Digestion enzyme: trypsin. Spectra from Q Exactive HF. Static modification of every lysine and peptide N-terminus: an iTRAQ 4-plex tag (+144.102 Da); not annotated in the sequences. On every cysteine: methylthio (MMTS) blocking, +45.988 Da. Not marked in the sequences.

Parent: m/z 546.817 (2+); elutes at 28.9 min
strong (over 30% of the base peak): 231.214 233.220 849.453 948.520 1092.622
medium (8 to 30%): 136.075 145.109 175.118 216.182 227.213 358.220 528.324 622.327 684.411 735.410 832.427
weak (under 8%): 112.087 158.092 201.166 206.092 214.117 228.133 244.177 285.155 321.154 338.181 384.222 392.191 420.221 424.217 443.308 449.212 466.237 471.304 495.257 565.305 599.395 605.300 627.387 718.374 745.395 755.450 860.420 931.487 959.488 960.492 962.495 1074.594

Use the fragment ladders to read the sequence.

A neutral mass of 1091.619 Da follows from the precursor at m/z 546.817 with charge 2+.

In the y series, reading runs from the C-terminus and begins at water plus a proton (19.018):
y1 175.118: +156.100 = R
y2 338.181: +163.063 = Y
y(n) 466.237: +128.056 = maybe Q, or A + G; order not shown
y(n) 565.305: +99.068 = V
y(n) 622.327: +57.022 = G
y(n) 735.410: +113.083 = L/I
y(n) 849.453: +114.043 = N
The whole peptide (MH+) lies 243.17 above the last y ion, matching V with the terminal +144.10

Beginning at a proton (1.007), read the b ions from the N-terminus:
b1 244.177: +243.170 = V with the terminal +144.10
b2 358.220: +114.043 = N
b3 471.304: +113.084 = L/I
b4 528.324: +57.020 = G
b5 627.387: +99.063 = V
b6 684.411: +57.024 = G
b7 755.450: +71.039 = A
Delta mass, final b ion to full peptide (MH+ minus water): 319.17 = maybe R + Y; order not shown

For the matched peptide, VNLGVGAYR, the calculated mass is 1091.621 Da. Caveat: nothing in these steps tells L from I.

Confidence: 99%
Explained peaks:
112.087 → R-NH3 immonium
136.075 → Y immonium
145.109 → intact tag
158.092 → y1-NH3+
175.118 → y1+
214.117 → int. GVG
216.182 → a1+
228.133 → int. NL
244.177 → b1+
285.155 → int. NLG
321.154 → y2-NH3+
338.181 → y2+
358.220 → b2+
384.222 → int. NLGV
392.191 → y3-NH3+
443.308 → a3+
449.212 → y4-NH3+
466.237 → y4+
471.304 → b3+
528.324 → b4+
565.305 → y5+
599.395 → a5+
605.300 → y6-NH3+
622.327 → y6+
627.387 → b5+
684.411 → b6+
735.410 → y7+
755.450 → b7+
832.427 → y8-NH3+
849.453 → y8+
1092.622 → prec+